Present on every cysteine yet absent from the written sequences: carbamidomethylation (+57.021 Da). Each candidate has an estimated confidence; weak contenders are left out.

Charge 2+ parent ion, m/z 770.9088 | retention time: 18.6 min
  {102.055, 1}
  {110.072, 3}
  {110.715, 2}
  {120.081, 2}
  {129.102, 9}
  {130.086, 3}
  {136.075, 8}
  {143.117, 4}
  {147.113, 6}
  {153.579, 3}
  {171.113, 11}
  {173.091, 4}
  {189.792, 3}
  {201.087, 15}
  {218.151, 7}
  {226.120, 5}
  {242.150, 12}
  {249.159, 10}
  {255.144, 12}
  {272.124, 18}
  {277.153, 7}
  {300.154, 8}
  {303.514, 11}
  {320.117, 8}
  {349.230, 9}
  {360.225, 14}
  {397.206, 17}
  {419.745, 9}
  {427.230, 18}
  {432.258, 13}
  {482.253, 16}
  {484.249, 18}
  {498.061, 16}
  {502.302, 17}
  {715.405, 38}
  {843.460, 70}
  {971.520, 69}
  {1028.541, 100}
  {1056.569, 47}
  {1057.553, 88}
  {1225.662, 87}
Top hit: AVAEAAGGAGAAAAAAAAAK - 0.99
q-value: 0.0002; From protein: glycerol-3-phosphate dehydrogenase (CHLRE_13g577450v5, A0A2K3D061); Organism: Chlamydomonas reinhardtii; Precursor neutral mass: 1539.803 Da; Stretches of unproven order: A1-V2, E4-A6, G8-A9, G10-A11
Annotated peaks: 102.055 imm E; 129.102 y1-H2O; 130.086 y1-NH3; 143.117 a2; 147.113 y1; 171.113 b2; 173.091 internal AE-CO; 201.087 internal AE; 218.151 y2; 242.150 b3; 272.124 internal AEA; 300.154 internal VAE; 360.225 y4; 502.302 y6; 715.405 y9; 843.460 y11; 971.520 y13; 1028.541 y14

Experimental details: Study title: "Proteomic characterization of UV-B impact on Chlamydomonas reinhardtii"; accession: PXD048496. Sample organism: Chlamydomonas reinhardtii. Conditions of this sample: material: cells, membrane-enriched pellet; treatment: UV-B; time: 16 h; medium: High Salt Medium. The digest was prepared with trypsin. Instrument of acquisition: Q Exactive HF.